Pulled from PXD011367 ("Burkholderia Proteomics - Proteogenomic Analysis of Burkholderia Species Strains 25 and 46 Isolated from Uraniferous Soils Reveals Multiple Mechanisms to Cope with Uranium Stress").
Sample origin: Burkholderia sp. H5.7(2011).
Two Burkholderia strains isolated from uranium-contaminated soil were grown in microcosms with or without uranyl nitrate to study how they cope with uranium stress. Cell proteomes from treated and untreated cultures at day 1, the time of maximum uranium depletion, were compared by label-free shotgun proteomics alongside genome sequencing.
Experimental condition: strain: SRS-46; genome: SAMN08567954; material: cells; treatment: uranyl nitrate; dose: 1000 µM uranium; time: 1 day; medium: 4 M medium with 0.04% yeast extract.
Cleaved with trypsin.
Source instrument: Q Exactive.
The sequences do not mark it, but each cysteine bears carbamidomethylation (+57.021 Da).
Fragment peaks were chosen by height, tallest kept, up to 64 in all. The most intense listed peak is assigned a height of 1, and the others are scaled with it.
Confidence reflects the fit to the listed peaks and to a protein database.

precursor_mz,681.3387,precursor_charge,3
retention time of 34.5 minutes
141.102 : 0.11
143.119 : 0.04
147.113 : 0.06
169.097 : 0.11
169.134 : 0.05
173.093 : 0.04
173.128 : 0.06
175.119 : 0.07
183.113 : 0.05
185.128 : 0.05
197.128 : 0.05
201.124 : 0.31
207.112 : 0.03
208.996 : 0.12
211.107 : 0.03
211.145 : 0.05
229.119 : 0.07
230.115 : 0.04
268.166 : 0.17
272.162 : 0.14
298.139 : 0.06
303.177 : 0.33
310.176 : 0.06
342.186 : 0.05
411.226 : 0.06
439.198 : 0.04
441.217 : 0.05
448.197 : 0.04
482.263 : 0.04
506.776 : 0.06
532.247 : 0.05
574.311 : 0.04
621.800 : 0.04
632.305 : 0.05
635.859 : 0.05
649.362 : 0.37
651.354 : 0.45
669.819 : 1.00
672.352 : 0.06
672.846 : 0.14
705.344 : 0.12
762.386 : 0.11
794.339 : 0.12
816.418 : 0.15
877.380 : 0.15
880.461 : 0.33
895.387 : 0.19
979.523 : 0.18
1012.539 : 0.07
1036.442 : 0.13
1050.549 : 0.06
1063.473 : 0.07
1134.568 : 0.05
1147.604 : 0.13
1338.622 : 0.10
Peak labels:
147.113 y1
310.176 y2
441.217 y3
651.354 y5
880.461 y7
979.523 y8
1050.549 y9
1147.604 y10
574.311 y10++
794.339 b7
895.387 b8
448.197 b8++
1063.473 b10
532.247 b10++
632.305 b12++
762.386 y6-NH3
877.380 b8-H2O
439.198 b8-H2O++
143.119 a2
268.166 int. PAV
272.162 int. AVT
342.186 int. PLM
Call: LGHNEQDTPAVTQPLMYK
How sure: 99%
Also possible: -
Mods: none
Formula: C89H140N24O29S
Calculated mass: 2040.9939 Da
Backbone bonds with an ion: 10 of 17
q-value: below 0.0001
Precursor neutral mass: 2040.994 Da
Order not shown by the fragments: L1-D7, P14-L15